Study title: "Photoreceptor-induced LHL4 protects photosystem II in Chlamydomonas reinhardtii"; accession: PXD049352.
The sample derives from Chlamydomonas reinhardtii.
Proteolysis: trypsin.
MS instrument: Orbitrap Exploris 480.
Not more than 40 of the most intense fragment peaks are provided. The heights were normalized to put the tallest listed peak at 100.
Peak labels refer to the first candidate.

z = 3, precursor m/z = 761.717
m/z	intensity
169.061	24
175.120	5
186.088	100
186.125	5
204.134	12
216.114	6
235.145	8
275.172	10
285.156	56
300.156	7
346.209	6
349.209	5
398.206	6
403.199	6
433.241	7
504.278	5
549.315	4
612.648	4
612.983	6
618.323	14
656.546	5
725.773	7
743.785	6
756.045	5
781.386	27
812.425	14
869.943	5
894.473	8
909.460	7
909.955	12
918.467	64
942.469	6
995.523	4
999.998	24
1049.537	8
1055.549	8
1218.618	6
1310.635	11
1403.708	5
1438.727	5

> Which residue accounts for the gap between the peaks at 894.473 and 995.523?
It works out to 101.050, which fits threonine (T) (residue mass 101.048).

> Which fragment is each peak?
{"169.061": "b2-NH3", "186.088": "b2", "186.125": "y2-H2O", "204.134": "y2", "275.172": "y3", "285.156": "b3", "346.209": "y4", "398.206": "internal PDGK", "433.241": "y5", "504.278": "y6", "618.323": "y7", "756.045": "parent-NH3^3+", "781.386": "y8", "812.425": "y16^2+", "869.943": "y17^2+", "894.473": "y9", "909.460": "y18-H2O^2+", "909.955": "y18-NH3^2+", "918.467": "y18^2+", "995.523": "y10", "999.998": "y19^2+", "1049.537": "y20^2+", "1310.635": "y13", "1438.727": "y14"}

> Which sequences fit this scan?
GQVYPDGKKSNNTIYNASAAGK 99%